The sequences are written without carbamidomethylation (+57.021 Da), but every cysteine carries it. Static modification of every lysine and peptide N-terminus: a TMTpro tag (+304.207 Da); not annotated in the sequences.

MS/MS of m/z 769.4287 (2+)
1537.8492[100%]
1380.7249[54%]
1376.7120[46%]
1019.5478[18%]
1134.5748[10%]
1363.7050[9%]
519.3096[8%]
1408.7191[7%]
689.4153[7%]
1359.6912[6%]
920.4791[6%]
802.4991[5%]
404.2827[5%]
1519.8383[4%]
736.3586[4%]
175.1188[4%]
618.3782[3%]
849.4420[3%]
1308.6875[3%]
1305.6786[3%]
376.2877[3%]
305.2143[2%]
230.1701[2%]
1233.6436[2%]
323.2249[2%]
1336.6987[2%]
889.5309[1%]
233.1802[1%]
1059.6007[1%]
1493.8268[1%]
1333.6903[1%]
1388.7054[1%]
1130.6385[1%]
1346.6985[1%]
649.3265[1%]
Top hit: VDVAISTSAQSR [very high, 99%]
Elemental formula: C58[13C]7H113N17[15N]2O23; Calculated monoisotopic mass: 1536.8432 Da; Error: -0.2 ppm; Matched intensity: 56%; Bond coverage: 7 of 11; Taxon: Rattus norvegicus; Order not shown by the fragments: T7-S11
Peak annotations: 175.1188: y1 +R | 649.3265: y6 | 736.3586: y7 +S | 849.4420: y8 +I | 920.4791: y9 +A | 1019.5478: y10 +V | 1134.5748: y11 +D | 404.2827: b1 +V | 519.3096: b2 +D | 618.3782: b3 +V | 689.4153: b4 +A | 802.4991: b5 +I | 889.5309: b6 +S | 1059.6007: b8-H2O | 1130.6385: b9-H2O | 376.2877: a1 | 1537.8492: prec | 305.2143: intact tag

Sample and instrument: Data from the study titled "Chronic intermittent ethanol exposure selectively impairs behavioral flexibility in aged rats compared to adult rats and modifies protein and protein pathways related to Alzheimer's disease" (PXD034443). Sample species: Rattus norvegicus. Recorded for this sample: material: hippocampus; time: aged (70 weeks old at start); tmt mix: ethanol gavage and water gavage rats; fraction: 1. The protease used was trypsin. Run on Q Exactive HF.